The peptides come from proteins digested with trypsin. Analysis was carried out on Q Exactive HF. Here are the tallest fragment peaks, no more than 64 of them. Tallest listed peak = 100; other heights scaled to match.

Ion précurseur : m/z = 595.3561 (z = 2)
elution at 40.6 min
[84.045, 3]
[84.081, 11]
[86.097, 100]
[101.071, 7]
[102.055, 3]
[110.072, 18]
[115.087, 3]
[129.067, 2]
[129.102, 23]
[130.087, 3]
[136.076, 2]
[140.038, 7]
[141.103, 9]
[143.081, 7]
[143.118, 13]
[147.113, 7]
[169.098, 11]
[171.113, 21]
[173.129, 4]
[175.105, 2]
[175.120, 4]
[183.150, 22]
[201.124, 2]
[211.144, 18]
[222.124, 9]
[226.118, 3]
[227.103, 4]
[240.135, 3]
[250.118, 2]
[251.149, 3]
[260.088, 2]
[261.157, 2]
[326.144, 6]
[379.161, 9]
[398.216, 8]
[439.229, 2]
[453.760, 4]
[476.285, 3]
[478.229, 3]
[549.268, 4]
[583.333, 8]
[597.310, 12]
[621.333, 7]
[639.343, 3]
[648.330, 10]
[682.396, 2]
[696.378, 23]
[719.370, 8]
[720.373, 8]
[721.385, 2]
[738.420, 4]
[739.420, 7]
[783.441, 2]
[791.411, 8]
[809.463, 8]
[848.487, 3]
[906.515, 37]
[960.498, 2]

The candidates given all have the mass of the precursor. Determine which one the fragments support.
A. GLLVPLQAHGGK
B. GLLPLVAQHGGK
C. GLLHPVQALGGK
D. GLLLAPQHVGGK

GLLPLVAQHGGK, candidate B.

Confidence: confident, 99%
Matched peaks: y(1) 147.11; y(3) 261.16; y(4) 398.22; y(6) 597.31; y(7) 696.38; y(8) 809.46; y(9) 906.52; y(9)^2 453.76; b(2) 171.11; y(1)-H2O 129.10; y(1)-NH3 130.09; a(2) 143.12; int LP-CO 183.15; int LP 211.14; imm(Q-NH3) 84.05; imm(K-NH3) 84.08; imm(L/I) 86.10; imm(Q) 101.07; imm(H) 110.07